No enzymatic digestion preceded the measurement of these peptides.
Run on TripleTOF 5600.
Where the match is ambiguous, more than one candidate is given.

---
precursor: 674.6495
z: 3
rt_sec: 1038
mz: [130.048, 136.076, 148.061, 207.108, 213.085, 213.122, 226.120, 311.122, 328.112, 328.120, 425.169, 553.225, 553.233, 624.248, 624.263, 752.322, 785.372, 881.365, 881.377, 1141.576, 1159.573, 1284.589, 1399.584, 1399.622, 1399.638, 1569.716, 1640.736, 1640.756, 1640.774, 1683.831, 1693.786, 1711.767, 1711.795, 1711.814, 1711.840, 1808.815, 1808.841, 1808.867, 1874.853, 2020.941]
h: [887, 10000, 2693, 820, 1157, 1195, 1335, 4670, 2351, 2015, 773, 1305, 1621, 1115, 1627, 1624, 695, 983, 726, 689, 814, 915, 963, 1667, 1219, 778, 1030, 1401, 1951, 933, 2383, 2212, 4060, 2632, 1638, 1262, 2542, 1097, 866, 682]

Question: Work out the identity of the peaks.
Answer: 148.061: y1 | 311.122: y2 | 213.085: b2 | 328.112: b3 | 425.169: b4 | 553.225: b5 | 624.263: b6 | 752.322: b7 | 881.365: b8 | 1284.589: b11 | 1399.622: b12 | 1569.716: b14 | 785.372: b14++ | 1640.756: b15 | 1711.795: b16 | 1874.853: b17 | 130.048: y1-H2O | 1693.786: b16-H2O | 226.120: int(PQ) | 136.076: imm(Y)

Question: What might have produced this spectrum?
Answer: PDDPQAQEKFQDLGAAYE
How sure: 0.99

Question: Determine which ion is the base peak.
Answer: For m/z 136.076, the assignment is imm(Y): the immonium ion of tyrosine.

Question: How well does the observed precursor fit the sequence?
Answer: Calc. m/z 674.6411, error +12.5 ppm.

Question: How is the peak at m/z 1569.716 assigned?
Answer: The peak at m/z 1569.716 is assigned to b14, which represents the first 14 residues (PDDPQAQEKFQDLG), charge 1+.

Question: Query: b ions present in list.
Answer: b2, b3, b4, b5, b6, b7, b8, b11, b12, b14, b15, b16 and b17.